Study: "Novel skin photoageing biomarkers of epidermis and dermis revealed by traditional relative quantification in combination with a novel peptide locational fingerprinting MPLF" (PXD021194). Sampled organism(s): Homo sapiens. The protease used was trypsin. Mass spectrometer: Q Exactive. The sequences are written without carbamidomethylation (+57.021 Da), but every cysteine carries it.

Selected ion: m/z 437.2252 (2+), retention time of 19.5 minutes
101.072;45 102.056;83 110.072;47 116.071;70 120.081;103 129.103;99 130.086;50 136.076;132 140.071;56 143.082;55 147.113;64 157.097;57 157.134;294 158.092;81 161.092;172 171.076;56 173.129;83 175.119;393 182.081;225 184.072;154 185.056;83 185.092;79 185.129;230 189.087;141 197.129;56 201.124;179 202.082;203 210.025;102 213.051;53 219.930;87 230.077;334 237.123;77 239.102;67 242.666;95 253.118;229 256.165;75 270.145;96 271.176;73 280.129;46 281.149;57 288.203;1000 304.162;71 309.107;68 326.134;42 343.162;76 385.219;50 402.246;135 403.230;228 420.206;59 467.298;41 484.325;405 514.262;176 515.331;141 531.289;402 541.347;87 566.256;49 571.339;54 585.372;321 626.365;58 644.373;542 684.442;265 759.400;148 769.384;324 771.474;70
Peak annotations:
175.119: y1 +R
288.203: y2 +L
531.289: y4 +NE
644.373: y5 +L
759.400: y6 +D
230.077: b2 +ND
343.162: b3 +L
158.092: y1-NH3
271.176: y2-NH3
514.262: y4-NH3
626.365: y5-H2O
213.051: b2-NH3
326.134: b3-NH3
202.082: a2
102.056: Imm-E
Hits: {"NDLNELR": 0.98}
Mods: none; Chemical formula: C35H60N12O14; Calculated monoisotopic mass: 872.4352 Da; Intensity explained: 39%; Bond coverage: 5 of 6; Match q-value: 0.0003; Protein match: Unconventional myosin-Vb (MYO5B, Q9ULV0); Location: 1214-1220; Organism: Homo sapiens; Observed mass: 872.436 Da; Stretches of unproven order: N4-E5